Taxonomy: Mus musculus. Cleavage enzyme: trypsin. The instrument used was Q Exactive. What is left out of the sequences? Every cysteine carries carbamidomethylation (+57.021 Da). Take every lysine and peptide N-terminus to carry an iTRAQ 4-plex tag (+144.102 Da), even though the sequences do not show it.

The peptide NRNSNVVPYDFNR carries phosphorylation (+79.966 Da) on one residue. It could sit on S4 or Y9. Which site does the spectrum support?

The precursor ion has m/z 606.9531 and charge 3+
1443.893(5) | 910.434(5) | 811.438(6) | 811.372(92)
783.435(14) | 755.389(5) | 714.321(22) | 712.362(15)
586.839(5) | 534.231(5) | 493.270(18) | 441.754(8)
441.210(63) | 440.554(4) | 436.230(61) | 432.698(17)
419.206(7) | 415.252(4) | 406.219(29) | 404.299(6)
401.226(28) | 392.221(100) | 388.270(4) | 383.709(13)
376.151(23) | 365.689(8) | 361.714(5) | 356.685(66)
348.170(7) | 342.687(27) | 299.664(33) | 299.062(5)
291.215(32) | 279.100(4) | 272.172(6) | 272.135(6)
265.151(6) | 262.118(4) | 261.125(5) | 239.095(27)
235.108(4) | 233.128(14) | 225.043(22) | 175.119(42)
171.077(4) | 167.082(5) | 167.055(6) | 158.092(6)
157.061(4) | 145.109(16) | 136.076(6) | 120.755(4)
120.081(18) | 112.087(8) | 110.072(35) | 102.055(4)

S4 is the site: NRNS(+79.97)NVVPYDFNR. A modification at S4 accounts for y5 at 714.321, y6 at 811.372 and y7 at 910.434, whereas one at Y9 does not.

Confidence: 0.99
Peak labels: 112.087 imm(R-NH3), 120.081 imm(F), 136.076 imm(Y), 145.109 cleaved tag, 158.092 y1-NH3, 175.119 y1, 233.128 int PY-CO, 261.125 int PY, 262.118 int FN, 265.151 b3²⁺, 272.135 y2-NH3, 279.100 int YD, 299.664 b4-H3PO4²⁺, 356.685 b5-H3PO4²⁺, 376.151 int PYD, 406.219 b6-H3PO4²⁺, 415.252 b2, 419.206 y3-NH3, 436.230 y3, 534.231 y4-NH3, 712.362 b5-H3PO4, 714.321 y5, 811.372 y6, 910.434 y7